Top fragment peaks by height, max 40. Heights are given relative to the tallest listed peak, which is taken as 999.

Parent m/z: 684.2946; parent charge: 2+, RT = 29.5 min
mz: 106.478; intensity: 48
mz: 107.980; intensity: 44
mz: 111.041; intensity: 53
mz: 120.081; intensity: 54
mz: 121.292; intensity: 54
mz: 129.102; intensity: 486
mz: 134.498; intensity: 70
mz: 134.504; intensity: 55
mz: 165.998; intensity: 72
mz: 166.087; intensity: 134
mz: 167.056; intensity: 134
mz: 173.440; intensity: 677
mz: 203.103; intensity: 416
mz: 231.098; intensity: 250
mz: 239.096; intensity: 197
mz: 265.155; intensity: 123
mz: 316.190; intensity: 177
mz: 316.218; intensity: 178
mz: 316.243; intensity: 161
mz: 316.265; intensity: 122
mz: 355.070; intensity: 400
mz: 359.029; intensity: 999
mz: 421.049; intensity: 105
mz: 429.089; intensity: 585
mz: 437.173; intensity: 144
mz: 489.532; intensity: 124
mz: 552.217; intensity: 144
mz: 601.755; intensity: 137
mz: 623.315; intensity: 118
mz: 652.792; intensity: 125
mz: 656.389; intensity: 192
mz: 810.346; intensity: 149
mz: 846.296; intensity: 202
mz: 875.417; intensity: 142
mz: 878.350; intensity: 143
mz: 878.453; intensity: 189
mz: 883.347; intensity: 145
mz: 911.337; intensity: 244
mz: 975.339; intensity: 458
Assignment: TEM[Oxidation]DSHEEKVF - almost certain
Precursor error: +2.6 ppm; Intensity explained: 26%; Cleavages seen: 5 of 10; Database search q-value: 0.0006; Protein: Coatomer subunit delta (ARCN1, P48444); Position in protein: 134-144; Species: Homo sapiens
Identified fragments: b8 (975.339) | a2 (203.103) | b2 (231.098) | b8-CH4SO (911.337) | b7 (846.296) | b9 2+ (552.217) | b10 2+ (601.755) | y1 (166.087) | y2 (265.155) | immonium F (120.081)

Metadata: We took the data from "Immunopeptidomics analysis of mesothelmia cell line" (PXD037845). Taxon: Homo sapiens. Protease digestion: not performed. Measurements were performed with Orbitrap Fusion as the instrument.